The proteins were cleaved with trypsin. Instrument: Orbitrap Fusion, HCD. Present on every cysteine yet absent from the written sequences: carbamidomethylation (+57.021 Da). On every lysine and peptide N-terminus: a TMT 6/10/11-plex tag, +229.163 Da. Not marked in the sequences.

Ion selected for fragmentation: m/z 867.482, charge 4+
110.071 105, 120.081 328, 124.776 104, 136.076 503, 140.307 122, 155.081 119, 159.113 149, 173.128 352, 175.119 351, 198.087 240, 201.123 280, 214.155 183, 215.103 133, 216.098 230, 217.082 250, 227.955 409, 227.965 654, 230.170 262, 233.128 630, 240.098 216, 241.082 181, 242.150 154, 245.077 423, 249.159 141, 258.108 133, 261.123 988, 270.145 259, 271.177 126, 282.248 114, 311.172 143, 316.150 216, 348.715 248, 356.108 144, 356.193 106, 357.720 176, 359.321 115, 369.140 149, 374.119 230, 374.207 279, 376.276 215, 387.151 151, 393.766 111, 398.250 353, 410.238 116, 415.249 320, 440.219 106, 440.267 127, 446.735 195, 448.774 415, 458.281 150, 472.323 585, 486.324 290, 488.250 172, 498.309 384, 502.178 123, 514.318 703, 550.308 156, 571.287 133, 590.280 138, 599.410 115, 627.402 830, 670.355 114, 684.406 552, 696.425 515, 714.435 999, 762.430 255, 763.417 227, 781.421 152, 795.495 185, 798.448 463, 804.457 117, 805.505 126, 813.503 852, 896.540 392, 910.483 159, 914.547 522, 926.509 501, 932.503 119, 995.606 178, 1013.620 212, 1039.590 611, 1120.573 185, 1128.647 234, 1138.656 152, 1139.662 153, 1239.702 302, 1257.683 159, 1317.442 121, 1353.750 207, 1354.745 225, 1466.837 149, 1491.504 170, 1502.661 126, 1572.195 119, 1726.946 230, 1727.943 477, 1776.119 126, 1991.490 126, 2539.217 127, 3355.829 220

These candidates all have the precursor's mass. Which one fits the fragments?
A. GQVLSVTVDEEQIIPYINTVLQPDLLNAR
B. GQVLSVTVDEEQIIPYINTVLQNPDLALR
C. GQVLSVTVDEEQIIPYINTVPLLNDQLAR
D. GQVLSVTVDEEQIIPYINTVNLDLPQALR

B

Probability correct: 99%
Peak assignments: 136.076 -> immonium Y, 173.128 -> int LS-28, 175.119 -> y1, 198.087 -> int NT-18, 201.123 -> int LS, 214.155 -> int QI-28, 215.103 -> int VD, 216.098 -> int NT, 217.082 -> int DE-28, 230.170 -> whole tag, 233.128 -> int PY-28, 240.098 -> int EQ-18, 242.150 -> int QI, 245.077 -> int DE, 258.108 -> int EQ, 261.123 -> int PY, 271.177 -> y2-17, 316.150 -> int TVD, 356.108 -> int DEE-18, 356.193 -> int LQN, 369.140 -> int EEQ-18, 374.119 -> int DEE, 374.207 -> int IPY, 387.151 -> int EEQ, 415.249 -> b2, 472.323 -> y4, 486.324 -> a3, 488.250 -> int PYIN, 502.178 -> int DEEQ, 514.318 -> b3, 599.410 -> a4, 627.402 -> b4, 684.406 -> y6, 696.425 -> b5-18, 714.435 -> b5, 781.421 -> y7-17, 795.495 -> b6-18, 798.448 -> y7, 813.503 -> b6, 896.540 -> b7-18, 914.547 -> b7, 926.509 -> y8, 995.606 -> b8-18, 1013.620 -> b8, 1039.590 -> y9, 1128.647 -> b9, 1138.656 -> y10, 1139.662 -> y10 isotope, 1239.702 -> y11, 1257.683 -> b10, 1353.750 -> y12, 1354.745 -> y12 isotope, 1466.837 -> y13, 1726.946 -> y15